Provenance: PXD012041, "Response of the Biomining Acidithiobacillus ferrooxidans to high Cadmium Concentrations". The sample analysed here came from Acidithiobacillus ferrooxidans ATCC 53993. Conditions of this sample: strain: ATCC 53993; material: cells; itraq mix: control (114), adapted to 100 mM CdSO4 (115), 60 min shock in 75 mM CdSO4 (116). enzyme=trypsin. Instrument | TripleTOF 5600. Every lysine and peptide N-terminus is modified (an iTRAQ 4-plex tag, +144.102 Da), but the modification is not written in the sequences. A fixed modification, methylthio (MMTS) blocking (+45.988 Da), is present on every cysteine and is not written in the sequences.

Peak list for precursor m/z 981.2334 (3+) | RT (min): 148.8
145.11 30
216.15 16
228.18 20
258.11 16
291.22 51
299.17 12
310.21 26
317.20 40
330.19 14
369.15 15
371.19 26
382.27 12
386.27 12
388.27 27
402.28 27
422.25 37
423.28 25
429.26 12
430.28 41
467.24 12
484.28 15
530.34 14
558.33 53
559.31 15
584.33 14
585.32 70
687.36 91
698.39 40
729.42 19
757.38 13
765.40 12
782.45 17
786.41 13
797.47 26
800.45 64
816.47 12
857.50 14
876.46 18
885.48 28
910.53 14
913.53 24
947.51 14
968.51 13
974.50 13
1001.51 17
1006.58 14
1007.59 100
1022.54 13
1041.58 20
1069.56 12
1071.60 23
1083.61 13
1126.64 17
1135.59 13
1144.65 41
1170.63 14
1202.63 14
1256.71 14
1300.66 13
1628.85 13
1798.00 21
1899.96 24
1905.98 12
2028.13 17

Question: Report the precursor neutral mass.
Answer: The expression (m/z − 1.00728) × 3 evaluates to 2940.678 Da.

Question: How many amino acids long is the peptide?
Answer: It contains 21 residues.

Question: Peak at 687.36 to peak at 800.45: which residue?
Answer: The observed gap, 113.09, agrees with the residue mass of leucine or isoleucine (L/I), 113.08.

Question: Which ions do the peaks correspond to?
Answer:
- y1 +K, 291.22
- y2 +M, 422.25
- y3 +Y, 585.32
- y4 +L, 698.39
- y5 +V, 797.47
- y7 +PI, 1007.59
- y8 +H, 1144.65
- y15++, 1071.60
- y18++ +QEL, 1256.71
- b1 +A, 216.15
- b2 +T, 317.20
- b3 +I, 430.28
- b4 +Q, 558.33
- b5 +E, 687.36
- b6 +L, 800.45
- b7 +I, 913.53
- b8 +Q, 1041.58
- b9 +E, 1170.63
- b13, 1798.00
- y14-NH3++, 1006.58
- b2-H2O, 299.17
- b6-H2O, 782.45
- a3, 402.28
- internal QE, 258.11
- internal PIV, 310.21

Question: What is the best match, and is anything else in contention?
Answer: ATIQELIQEQVQKHPIVLYMK
Chance of being right: 0.99
Could also be: none in contention

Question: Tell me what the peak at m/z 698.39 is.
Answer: Ion y4 is the peak at m/z 698.39: the last 4 residues (LYMK), charge 1+.

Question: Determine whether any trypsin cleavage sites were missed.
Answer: Total missed: 1 (after K13).